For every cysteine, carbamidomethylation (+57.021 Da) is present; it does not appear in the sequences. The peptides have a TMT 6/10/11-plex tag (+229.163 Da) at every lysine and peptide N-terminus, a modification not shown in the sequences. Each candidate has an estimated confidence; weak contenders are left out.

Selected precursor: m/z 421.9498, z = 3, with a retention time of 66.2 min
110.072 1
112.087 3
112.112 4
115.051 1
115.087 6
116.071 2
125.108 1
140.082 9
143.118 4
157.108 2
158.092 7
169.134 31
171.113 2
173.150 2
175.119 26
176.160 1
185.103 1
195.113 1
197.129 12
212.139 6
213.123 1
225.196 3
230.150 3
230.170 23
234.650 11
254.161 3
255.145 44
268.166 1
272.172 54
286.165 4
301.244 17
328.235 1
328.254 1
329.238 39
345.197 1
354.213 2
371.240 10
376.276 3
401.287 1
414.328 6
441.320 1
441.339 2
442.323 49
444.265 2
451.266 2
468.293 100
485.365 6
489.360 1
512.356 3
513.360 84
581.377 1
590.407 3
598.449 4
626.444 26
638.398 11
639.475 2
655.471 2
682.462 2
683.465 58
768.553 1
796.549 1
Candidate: VIALGLPVPR (prob. 0.99)
Modifications: only the fixed ones
Chemical formula: C57[13C]4H107N14[15N]O13
Calculated monoisotopic mass: 1262.8277 Da
Intensity explained: 90%
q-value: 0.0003
Protein: von Willebrand factor A domain-containing protein 8 (Vwa8, Q8CC88)
Protein positions: 237-246
Organism: Mus musculus
Neutral mass: 1262.828 Da
Annotated peaks: 468.29 is y4, 513.36 is b3, 683.47 is b5, 272.17 is y2, 442.32 is b2, 255.15 is y2-17, 329.24 is b1, 169.13 is internal PV-28, 626.44 is b4, 175.12 is y1, 230.17 is whole tag, 301.24 is a1, 197.13 is internal PV, 234.65 is y4(2+), 638.40 is y6, 371.24 is y3, 158.09 is y1-17, 414.33 is a2, 485.37 is a3, 598.45 is a4, 143.12 is internal LG-28, 112.09 is imm R-17, 254.16 is y2-18, 157.11 is y1-18, 451.27 is y4-17, 354.21 is y3-17, 655.47 is a5, 171.11 is internal LG, 268.17 is internal GLP, 768.55 is a6, 581.38 is y5, 796.55 is b6

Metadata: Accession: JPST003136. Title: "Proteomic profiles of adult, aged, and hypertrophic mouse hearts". The analysed material came from Mus musculus. Sample conditions: strain: C57BL/6J; material: heart left ventricle. Proteolytic enzyme: trypsin. Spectra were acquired by HCD fragmentation; the instrument was Q Exactive.